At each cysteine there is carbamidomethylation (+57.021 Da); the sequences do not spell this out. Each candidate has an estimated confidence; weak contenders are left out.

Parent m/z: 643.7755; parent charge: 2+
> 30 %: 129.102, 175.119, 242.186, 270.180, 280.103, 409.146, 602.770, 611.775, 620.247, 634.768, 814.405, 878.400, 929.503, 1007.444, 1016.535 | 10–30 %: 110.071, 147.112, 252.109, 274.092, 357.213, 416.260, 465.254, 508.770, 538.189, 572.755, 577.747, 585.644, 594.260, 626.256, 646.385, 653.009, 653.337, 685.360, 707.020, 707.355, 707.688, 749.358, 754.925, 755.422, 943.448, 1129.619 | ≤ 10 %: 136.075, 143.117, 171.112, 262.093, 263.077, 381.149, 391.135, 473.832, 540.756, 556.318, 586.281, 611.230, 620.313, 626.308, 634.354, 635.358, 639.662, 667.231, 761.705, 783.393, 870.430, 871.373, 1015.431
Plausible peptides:
* [+27.9949]-NHEEEM[+15.9949]NALR - 0.85
Mods: formylation on the N-terminus and oxidation on M6; Molecular formula: C50H79N17O21S; Error: +0.6 ppm; Share of listed intensity explained: 36%; Bonds covered: 6 of 9; Neutral mass: 1285.536 Da
Peak annotations: 175.119 (y1 +R); 620.313 (y5); 749.358 (y6 +E); 878.400 (y7 +E); 1007.444 (y8 +E); 572.755 (y9++ +H); 280.103 (b2 +[+27.9949]-NH); 409.146 (b3 +E); 538.189 (b4 +E); 667.231 (b5 +E); 556.318 (y5-CH4SO); 685.360 (y6-CH4SO); 814.405 (y7-CH4SO); 943.448 (y8-CH4SO); 540.756 (y9-CH4SO++); 262.093 (b2-H2O); 263.077 (b2-NH3); 391.135 (b3-H2O); 252.109 (a2); 381.149 (a3); 611.775 (precursor-CH4SO++); 634.768 (precursor-H2O++); 110.071 (imm. H)

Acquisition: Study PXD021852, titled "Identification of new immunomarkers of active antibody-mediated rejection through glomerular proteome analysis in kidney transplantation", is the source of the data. The material is from Homo sapiens. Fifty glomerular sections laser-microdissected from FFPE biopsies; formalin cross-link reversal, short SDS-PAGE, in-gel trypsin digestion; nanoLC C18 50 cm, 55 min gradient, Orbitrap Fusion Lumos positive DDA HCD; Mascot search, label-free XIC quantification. Experimental condition: material: laser-microdissected glomeruli from FFPE kidney allograft biopsy. Peptides were produced with trypsin as the protease. Acquisition instrument: Orbitrap Fusion Lumos.